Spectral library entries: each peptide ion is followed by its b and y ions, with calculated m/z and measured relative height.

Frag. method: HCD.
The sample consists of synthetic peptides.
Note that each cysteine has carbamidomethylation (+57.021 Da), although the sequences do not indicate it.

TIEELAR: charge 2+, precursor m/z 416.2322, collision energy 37
175.119,"59.0" "y1"
215.139,"17.0" "b2"
246.156,"11.0" "y2"
359.240,"24.0" "y3"
488.283,"27.0" "y4"
617.325,"100.0" "y5"
730.409,"5.0" "y6"

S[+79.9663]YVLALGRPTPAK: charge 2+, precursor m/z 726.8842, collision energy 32
147.113,"12.0" "y1"
218.150,"2.0" "y2"
315.203,"19.0" "y3"
331.069,"14.0" "b2"
416.250,"1.0" "y4"
420.259,"2.0" "y8²⁺"
430.137,"48.0" "b3"
455.777,"7.0" "y9²⁺"
512.319,"25.0" "y10²⁺"
513.303,"6.0" "y5"
543.221,"3.0" "b4"
561.853,"15.0" "y11²⁺"
614.259,"2.0" "b5"
643.385,"6.0" "y12²⁺"
669.404,"9.0" "y6"
726.426,"57.0" "y7"
839.510,"55.0" "y8"
910.547,"93.0" "y9"
940.465,"1.0" "b8"
1023.631,"100.0" "y10"
1122.699,"10.0" "y11"
1138.566,"2.0" "b10"
1306.656,"2.0" "b12"

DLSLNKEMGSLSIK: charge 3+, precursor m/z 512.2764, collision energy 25
147.113,"3.0" "y1"
229.118,"18.0" "b2"
316.150,"3.0" "b3"
347.229,"1.0" "y3"
368.207,"2.0" "y7²⁺"
547.345,"2.0" "y5"
553.797,"9.0" "y10²⁺"
604.366,"11.0" "y6"
610.339,"14.0" "y11²⁺"
653.855,"100.0" "y12²⁺"
735.407,"4.0" "y7"
800.415,"4.0" "b7"
864.450,"2.0" "y8"

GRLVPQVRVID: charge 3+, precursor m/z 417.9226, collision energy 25
134.045,"32.0" "y1"
214.130,"5.0" "b2"
247.129,"4.0" "y2"
262.171,"19.0" "b5²⁺"
326.200,"9.0" "b6²⁺"
327.214,"19.0" "b3"
375.735,"1.0" "b7²⁺"
413.743,"35.0" "y7²⁺"
426.282,"95.0" "b4"
453.785,"36.0" "b8²⁺"
502.298,"24.0" "y4"
503.319,"89.0" "b9²⁺"
523.335,"2.0" "b5"
559.861,"100.0" "b10²⁺"
601.367,"57.0" "y5"
651.394,"13.0" "b6"
729.425,"17.0" "y6"
826.478,"11.0" "y7"

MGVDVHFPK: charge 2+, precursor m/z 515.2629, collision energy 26
147.113,"32.0" "y1"
189.069,"38.0" "b2"
244.166,"47.0" "y2"
288.138,"14.0" "b3"
391.234,"30.0" "y3"
403.165,"15.0" "b4"
421.232,"30.0" "y7²⁺"
449.743,"53.0" "y8²⁺"
528.293,"24.0" "y4"
627.361,"21.0" "y5"
639.292,"14.0" "b6"
742.388,"70.0" "y6"
786.360,"15.0" "b7"
841.457,"24.0" "y7"
898.478,"100.0" "y8"

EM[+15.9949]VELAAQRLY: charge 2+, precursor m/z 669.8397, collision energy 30
182.081,"5.0" "y1"
277.085,"39.0" "b2"
295.165,"4.0" "y2"
376.154,"15.0" "b3"
451.266,"11.0" "y3"
505.196,"8.0" "b4"
522.761,"6.0" "b9²⁺"
579.325,"26.0" "y4"
618.280,"5.0" "b5"
650.362,"66.0" "y5"
689.317,"3.0" "b6"
721.399,"100.0" "y6"
834.483,"73.0" "y7"
963.526,"68.0" "y8"
1044.514,"3.0" "b9"
1062.594,"53.0" "y9"

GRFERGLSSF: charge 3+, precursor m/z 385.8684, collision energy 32
166.086,"100.0" "y1"
214.130,"10.0" "b2"
253.118,"10.0" "y2"
323.675,"28.0" "b5²⁺"
352.185,"37.0" "b6²⁺"
361.198,"3.0" "b3"
408.727,"22.0" "b7²⁺"
452.243,"49.0" "b8²⁺"
490.241,"14.0" "b4"
495.759,"19.0" "b9²⁺"
646.342,"2.0" "b5"
703.363,"3.0" "b6"
816.448,"3.0" "b7"
903.480,"5.0" "b8"

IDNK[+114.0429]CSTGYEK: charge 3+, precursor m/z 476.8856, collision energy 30
147.113,"31.0" "y1"
229.118,"48.0" "b2"
276.155,"39.0" "y2"
293.153,"16.0" "b4²⁺"
299.148,"6.0" "y5²⁺"
343.161,"10.0" "b3"
422.679,"4.0" "y7²⁺"
439.219,"21.0" "y3"
496.240,"100.0" "y4"
543.748,"23.0" "y8²⁺"
585.299,"18.0" "b4"
597.288,"69.0" "y5"
600.769,"10.0" "y9²⁺"
641.772,"6.0" "b10²⁺"
684.320,"96.0" "y6"
745.330,"4.0" "b5"
844.351,"68.0" "y7"
1086.488,"4.0" "y8"

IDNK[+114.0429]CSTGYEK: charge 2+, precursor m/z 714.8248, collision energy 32
147.113,"16.0" "y1"
229.118,"13.0" "b2"
276.155,"17.0" "y2"
343.161,"4.0" "b3"
439.219,"10.0" "y3"
496.240,"26.0" "y4"
543.748,"19.0" "y8²⁺"
585.299,"13.0" "b4"
597.288,"20.0" "y5"
600.769,"33.0" "y9²⁺"
658.283,"29.0" "y10²⁺"
684.320,"39.0" "y6"
745.330,"4.0" "b5"
844.351,"100.0" "y7"
1086.488,"25.0" "y8"
1200.531,"15.0" "y9"
1315.558,"23.0" "y10"

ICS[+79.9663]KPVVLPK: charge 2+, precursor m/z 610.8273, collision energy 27
147.113,"7.0" "y1"
244.166,"100.0" "y2"
274.122,"16.0" "b2"
357.250,"21.0" "y3"
390.771,"1.0" "y7²⁺"
441.120,"3.0" "b3"
456.318,"5.0" "y4"
474.270,"4.0" "y8²⁺"
537.774,"2.0" "b9²⁺"
554.285,"20.0" "y9²⁺"
555.386,"2.0" "y5"
569.215,"5.0" "b4"
652.439,"35.0" "y6"
765.336,"3.0" "b6"
780.534,"6.0" "y7"
864.405,"11.0" "b7"
947.533,"12.0" "y8"
977.489,"27.0" "b8"

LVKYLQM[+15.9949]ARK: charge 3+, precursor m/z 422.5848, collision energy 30
147.113,"11.0" "y1"
213.160,"18.0" "b2"
374.251,"7.0" "y3"
381.718,"7.0" "y6²⁺"
463.250,"32.0" "y7²⁺"
504.318,"8.0" "b4"
521.286,"10.0" "y4"
527.297,"100.0" "y8²⁺"
576.832,"40.0" "y9²⁺"
649.345,"14.0" "y5"
762.429,"16.0" "y6"
925.492,"19.0" "y7"

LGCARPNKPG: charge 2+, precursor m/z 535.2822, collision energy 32
171.113,"6.0" "b2"
173.092,"100.0" "y2"
301.187,"4.0" "y3"
331.143,"5.0" "b3"
402.181,"2.0" "b4"
449.240,"9.0" "b8²⁺"
450.229,"11.0" "y8²⁺"
478.740,"17.0" "y9²⁺"
497.766,"14.0" "b9²⁺"
512.283,"4.0" "y5"
558.282,"10.0" "b5"
668.384,"2.0" "y6"
739.421,"6.0" "y7"
769.377,"10.0" "b7"
897.472,"88.0" "b8"
899.452,"5.0" "y8"
956.473,"11.0" "y9"

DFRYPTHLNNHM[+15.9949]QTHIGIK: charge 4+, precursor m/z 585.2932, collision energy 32
147.113,"100.0" "y1"
260.197,"25.0" "y2"
317.218,"46.9" "y3"
419.204,"21.9" "b3"
430.302,"31.2" "y4"
459.217,"53.1" "b7²⁺"
465.890,"12.5" "b11³⁺"
472.255,"21.9" "y8²⁺"
515.759,"25.0" "b8²⁺"
540.785,"56.2" "y9²⁺"
557.588,"15.6" "b13³⁺"
567.361,"21.9" "y5"
572.780,"25.0" "b9²⁺"
582.267,"40.6" "b4"
597.806,"12.5" "y10²⁺"
629.802,"56.2" "b10²⁺"
636.957,"37.5" "b15³⁺"
654.828,"25.0" "y11²⁺"
668.409,"40.6" "y6"
693.659,"28.1" "b17³⁺"
698.331,"50.0" "b11²⁺"
711.370,"43.8" "y12²⁺"
731.353,"12.5" "b18³⁺"
780.367,"100.0" "b6"
796.468,"28.1" "y7"
886.402,"21.9" "b14²⁺"
917.426,"28.1" "b7"
943.503,"15.6" "y8"
954.932,"12.5" "b15²⁺"